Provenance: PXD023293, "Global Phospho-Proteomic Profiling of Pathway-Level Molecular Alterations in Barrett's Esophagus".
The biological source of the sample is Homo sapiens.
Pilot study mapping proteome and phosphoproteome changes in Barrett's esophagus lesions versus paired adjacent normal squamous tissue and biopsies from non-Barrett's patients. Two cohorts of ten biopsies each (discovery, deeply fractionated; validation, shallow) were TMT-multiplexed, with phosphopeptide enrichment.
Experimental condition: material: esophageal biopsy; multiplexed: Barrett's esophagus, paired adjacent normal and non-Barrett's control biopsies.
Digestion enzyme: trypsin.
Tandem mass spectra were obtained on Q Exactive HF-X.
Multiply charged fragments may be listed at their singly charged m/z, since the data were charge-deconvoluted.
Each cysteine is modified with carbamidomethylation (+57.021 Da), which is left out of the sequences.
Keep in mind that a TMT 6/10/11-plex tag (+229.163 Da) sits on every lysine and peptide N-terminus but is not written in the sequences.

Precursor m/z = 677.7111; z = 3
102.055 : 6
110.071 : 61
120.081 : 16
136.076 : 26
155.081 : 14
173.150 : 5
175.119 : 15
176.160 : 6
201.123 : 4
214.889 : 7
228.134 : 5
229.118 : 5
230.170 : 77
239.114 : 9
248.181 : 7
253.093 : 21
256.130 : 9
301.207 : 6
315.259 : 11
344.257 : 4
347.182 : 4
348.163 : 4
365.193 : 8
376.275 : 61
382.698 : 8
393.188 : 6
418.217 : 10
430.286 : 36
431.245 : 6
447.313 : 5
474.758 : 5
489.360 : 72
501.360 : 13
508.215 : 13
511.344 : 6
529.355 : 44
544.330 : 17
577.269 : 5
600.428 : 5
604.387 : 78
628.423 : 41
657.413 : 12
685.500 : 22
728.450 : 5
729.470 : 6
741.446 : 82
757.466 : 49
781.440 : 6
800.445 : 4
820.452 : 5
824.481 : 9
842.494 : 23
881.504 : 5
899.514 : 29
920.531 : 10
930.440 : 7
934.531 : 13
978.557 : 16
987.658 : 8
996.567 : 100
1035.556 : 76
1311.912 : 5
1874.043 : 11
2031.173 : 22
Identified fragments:
y(1) +K	376.28
y(2) +L	489.36
y(3) +D	604.39
y(4) +H	741.45
y(5) +T	842.49
y(6) +G	899.51
y(7) +P	996.57
b(2) +LS	430.29
b(3) +V	529.36
b(4) +V	628.42
b(5) +E	757.47
b(6) +Y	920.53
b(7) +D	1035.56
y(5)-18	824.48
y(6)-18	881.50
y(7)-18	978.56
b(3)-18	511.34
a(1)	315.26
a(3)	501.36
a(4)	600.43
a(5)	729.47
internal PG	155.08
internal VE-28	201.12
internal VE	229.12
internal TH	239.11
internal HD	253.09
internal PGT	256.13
internal PGTH	393.19
internal PGTHD	508.22
imm(E)	102.06
imm(H)	110.07
imm(Y)	136.08
whole tag	230.17
Possible peptides: {"LSVVEYDPGTHDLK": 0.99}
Formula: C86[13C]8H149N19[15N]2O28
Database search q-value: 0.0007
Species: Homo sapiens
Order taken from the database: L1-S2